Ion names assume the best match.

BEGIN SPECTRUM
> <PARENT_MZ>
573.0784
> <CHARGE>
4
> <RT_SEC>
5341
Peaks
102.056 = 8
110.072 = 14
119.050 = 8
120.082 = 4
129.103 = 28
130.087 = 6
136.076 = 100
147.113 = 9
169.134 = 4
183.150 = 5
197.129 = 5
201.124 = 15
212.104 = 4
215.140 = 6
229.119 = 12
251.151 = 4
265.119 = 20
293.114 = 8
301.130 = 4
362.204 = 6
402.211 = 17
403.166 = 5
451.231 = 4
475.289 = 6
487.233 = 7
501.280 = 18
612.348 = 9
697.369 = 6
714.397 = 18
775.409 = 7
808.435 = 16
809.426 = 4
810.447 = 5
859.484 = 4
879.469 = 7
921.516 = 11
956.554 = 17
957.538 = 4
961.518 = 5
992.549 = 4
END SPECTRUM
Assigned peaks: 147.11 -> y(1)+, 859.48 -> y(7)+, 956.55 -> y(8)+, 229.12 -> b(2)+, 921.52 -> b(9)+, 992.55 -> b(10)+, 129.10 -> y(1)-H2O+, 130.09 -> y(1)-NH3+, 201.12 -> a(2)+, 102.06 -> E immonium
Suggested sequence: VEAPVTARPADLIPNELDKIK - 0.90
Chemical formula: C102H173N27O32
Cleavages seen: 6 of 20
Protein: Oxaloacetate decarboxylase alpha subunit (HMPREF9195_00923, A0AA87TF37)
Measured neutral mass: 2288.284 Da
Order not shown by the fragments: V1-E2, A3-P9, D11-I13, N15-I20
Apparently also in the isolation window: YELGSYKDYPLSVYHINTK [z=4] - 293.11 -> b(2)+, 362.20 -> y(3)+, 475.29 -> y(4)+, 612.35 -> y(5)+, 775.41 -> y(6)+, 961.52 -> y(8)+

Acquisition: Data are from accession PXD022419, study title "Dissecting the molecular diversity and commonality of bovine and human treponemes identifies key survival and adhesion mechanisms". The sample: organism: Treponema sp. T19; material: cell pellet. Digestion: trypsin. Spectra were acquired on Q Exactive.